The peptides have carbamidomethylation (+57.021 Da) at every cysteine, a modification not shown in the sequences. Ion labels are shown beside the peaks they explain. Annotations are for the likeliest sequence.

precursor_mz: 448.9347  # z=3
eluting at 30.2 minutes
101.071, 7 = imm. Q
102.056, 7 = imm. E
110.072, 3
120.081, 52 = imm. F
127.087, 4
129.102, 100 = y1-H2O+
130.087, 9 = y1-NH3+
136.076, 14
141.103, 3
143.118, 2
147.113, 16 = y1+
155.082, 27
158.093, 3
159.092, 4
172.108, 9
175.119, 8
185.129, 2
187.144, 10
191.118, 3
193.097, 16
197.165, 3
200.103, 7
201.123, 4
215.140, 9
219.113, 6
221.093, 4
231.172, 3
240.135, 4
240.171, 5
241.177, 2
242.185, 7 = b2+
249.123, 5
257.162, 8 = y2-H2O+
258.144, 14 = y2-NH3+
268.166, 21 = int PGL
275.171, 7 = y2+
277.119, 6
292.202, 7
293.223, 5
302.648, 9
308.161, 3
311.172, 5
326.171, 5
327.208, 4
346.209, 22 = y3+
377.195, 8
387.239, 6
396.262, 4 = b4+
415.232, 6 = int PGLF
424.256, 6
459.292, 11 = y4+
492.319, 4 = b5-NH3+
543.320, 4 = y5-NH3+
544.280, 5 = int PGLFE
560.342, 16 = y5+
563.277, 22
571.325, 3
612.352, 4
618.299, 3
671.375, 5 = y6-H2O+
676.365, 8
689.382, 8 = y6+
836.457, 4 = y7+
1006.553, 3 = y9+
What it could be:
* LKPGLFETLAQK (near certain)
Modified residues: none | Precursor mass error: +0.7 ppm | Explained intensity: 56% | Bonds covered: 10 of 11 | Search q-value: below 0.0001 | Source protein: glutathione transferase (EMGST1, Q27653) | Precursor neutral mass: 1343.782 Da | Order not shown by the fragments: L1-K2

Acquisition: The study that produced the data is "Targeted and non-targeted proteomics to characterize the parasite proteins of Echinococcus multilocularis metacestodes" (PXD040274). The biological material was derived from Echinococcus multilocularis. Vesicle tissue lysed in 8 M urea, reduced, alkylated, short SDS-PAGE, lane cut into five slices, in-gel trypsin digestion; nanoLC C18 40-min gradient on Q Exactive, data-dependent top-10 label-free acquisition. Experimental condition: material: metacestode vesicle tissue; method: nanoLC C18, Q Exactive, data-dependent label-free. The digesting enzyme was trypsin. Peptides were fragmented with HCD.